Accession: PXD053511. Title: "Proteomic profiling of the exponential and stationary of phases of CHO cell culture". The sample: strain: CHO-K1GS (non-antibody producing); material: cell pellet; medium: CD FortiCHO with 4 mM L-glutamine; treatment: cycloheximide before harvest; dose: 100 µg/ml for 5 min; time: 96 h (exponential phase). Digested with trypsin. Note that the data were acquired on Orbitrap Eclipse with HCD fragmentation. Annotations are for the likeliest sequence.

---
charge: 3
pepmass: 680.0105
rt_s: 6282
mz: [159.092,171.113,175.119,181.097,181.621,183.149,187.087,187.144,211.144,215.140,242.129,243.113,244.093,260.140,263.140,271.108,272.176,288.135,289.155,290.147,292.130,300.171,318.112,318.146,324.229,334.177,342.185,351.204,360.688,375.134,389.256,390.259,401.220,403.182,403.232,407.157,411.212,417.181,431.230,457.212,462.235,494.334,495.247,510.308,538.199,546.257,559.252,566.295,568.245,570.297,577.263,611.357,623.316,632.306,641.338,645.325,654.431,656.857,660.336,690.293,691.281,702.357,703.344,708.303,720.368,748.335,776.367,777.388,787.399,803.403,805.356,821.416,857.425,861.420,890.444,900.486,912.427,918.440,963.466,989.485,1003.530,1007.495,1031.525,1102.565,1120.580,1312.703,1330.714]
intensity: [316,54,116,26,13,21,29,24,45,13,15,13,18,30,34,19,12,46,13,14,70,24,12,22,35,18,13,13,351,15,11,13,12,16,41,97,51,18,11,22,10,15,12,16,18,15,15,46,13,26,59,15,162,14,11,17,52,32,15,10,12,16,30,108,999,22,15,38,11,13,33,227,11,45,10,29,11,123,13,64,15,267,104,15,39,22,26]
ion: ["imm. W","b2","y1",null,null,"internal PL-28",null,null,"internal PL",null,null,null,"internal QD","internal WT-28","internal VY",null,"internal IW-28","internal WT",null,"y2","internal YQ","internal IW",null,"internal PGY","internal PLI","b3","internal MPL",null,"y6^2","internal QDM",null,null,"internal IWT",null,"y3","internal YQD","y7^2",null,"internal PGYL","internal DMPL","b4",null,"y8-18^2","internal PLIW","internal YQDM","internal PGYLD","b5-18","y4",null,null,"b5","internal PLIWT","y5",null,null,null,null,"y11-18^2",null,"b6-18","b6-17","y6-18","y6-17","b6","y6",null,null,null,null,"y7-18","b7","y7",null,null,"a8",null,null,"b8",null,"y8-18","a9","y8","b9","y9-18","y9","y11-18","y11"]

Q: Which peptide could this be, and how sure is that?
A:
1. AVYQDMPLIWTPGYLDR	0.99

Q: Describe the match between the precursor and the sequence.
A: The expected m/z is 680.0083, making the error +3.3 ppm.

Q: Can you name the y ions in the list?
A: y1, y2, y3, y4, y5, y6, y7, y8, y9 and y11.